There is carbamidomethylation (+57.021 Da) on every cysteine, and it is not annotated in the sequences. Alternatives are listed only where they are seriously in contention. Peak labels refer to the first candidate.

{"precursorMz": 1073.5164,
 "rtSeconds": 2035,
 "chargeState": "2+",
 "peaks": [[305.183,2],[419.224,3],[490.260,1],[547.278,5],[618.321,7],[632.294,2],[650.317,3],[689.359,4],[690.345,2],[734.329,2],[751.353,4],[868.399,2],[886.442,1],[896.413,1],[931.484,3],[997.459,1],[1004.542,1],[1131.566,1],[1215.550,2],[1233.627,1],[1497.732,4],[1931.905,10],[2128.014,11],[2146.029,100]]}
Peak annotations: y3 305.183; y4 419.224; y5 490.260; y6 547.278; y7 618.321; y8 689.359; y10 931.484; y12 1131.566; y19 1931.905; b6 650.317; b7 751.353; b11 1215.550; b6-H2O 632.294; b7-NH3 734.329; b8-H2O 896.413; b9-H2O 997.459; parent 2146.029
Hits:
1) TITGNYTYTEAELAAGANTGK - 99%
Modifications: none
Theoretical neutral mass: 2145.0226 Da
Error: -2.0 ppm
Share of listed intensity explained: 87%
Backbone bonds with an ion: 11 of 20
Protein match: Vitamin B12 receptor (CCNA_01826, A0A0H3C7I0)
Specificity: one end was not made by the enzyme

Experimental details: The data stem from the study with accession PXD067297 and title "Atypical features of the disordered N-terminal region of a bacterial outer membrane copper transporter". The analysed material came from Caulobacter vibrioides NA1000. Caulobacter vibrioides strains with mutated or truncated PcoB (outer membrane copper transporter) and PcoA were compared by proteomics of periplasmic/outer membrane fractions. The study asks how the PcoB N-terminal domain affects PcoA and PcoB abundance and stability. The sample: strain: NA1000; medium: PYE. Protease: trypsin. Acquisition instrument: timsTOF Pro.